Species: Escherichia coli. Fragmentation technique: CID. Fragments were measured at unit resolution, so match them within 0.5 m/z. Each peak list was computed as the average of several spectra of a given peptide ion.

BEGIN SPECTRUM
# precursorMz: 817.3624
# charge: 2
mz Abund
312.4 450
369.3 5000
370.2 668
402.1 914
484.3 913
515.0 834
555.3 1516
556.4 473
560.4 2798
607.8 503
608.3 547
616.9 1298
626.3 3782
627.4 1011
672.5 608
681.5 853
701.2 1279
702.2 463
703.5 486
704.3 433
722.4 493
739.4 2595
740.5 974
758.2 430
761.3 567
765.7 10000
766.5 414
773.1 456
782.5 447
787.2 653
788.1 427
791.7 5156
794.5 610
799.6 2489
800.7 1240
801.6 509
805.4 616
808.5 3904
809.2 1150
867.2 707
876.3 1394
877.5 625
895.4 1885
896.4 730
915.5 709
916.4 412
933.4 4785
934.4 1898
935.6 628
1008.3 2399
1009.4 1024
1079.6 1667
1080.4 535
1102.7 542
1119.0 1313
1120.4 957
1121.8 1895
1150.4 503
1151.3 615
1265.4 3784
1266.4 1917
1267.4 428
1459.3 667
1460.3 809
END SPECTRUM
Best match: C[+39.9949]EEIWGHLAADGHR (0.99)
Modified residues: cyclised carbamidomethylation on C1; Monoisotopic mass: 1632.7103 Da; Intensity explained: 60%; Cleavages seen: 11 of 13; Protein's organism: Escherichia coli; Stretches of unproven order: C1-E2, H13-R14
Explained peaks: 312.4 is y2, 369.3 is y3, 402.1 is b3, 484.3 is y4, 515.0 is b4, 555.3 is y5, 556.4 is y5 13C, 560.4 is y10++, 608.3 is y6-H2O, 616.9 is y11++, 626.3 is y6, 627.4 is y6 13C, 681.5 is y12++, 701.2 is b5, 702.2 is b5 13C, 722.4 is y7-NH3, 739.4 is y7, 740.5 is y7 13C, 758.2 is b6, 808.5 is parent-H2O++, 809.2 is parent-NH3++, 876.3 is y8, 895.4 is b7, 896.4 is b7 13C, 915.5 is y9-H2O, 933.4 is y9, 934.4 is y9 13C, 1008.3 is b8, 1009.4 is b8 13C, 1079.6 is b9, 1080.4 is b9 13C, 1150.4 is b10, 1265.4 is b11, 1266.4 is b11 13C